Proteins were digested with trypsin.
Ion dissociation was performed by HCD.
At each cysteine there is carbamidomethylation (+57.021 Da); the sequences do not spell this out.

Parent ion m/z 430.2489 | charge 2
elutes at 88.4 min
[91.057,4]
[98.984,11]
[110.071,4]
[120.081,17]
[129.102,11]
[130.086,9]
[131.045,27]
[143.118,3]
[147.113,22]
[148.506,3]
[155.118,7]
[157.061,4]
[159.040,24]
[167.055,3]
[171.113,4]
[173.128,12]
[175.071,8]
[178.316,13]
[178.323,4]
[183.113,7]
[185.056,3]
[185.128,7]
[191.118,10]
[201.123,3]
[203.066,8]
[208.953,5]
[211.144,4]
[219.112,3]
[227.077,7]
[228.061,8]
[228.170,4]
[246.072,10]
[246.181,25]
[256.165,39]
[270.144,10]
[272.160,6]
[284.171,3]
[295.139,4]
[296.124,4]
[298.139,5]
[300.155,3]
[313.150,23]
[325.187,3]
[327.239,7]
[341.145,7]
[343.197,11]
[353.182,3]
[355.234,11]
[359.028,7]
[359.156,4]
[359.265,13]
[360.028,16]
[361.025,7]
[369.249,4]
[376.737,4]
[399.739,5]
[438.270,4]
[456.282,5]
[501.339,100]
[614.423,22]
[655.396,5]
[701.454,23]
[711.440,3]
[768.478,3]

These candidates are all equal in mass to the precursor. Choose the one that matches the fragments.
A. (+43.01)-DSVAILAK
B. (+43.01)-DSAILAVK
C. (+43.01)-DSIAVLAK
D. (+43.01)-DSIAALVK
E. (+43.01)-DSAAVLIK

(+43.01)-DSIAALVK (D). Ion types: b and y; matched: 5 for A, 6 for B, 7 for C, 9 for D and 5 for E.

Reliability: strong, 90%
Ions assigned: y1-H2O+ (129.10), y1-NH3+ (130.09), a1+ (131.05), y1+ (147.11), b1+ (159.04), internal-SI-CO (173.13), internal-SI-H2O (183.11), internal-IA (185.13), internal-SI (201.12), b2-H2O+ (228.06), y2-H2O+ (228.17), b2+ (246.07), y2+ (246.18), internal-IAA (256.17), internal-SIA (272.16), b3-H2O+ (341.15), internal-SIAA (343.20), internal-AALV (355.23), b3+ (359.16), y3+ (359.27), internal-IAAL (369.25), y5+ (501.34), y6+ (614.42), y7+ (701.45)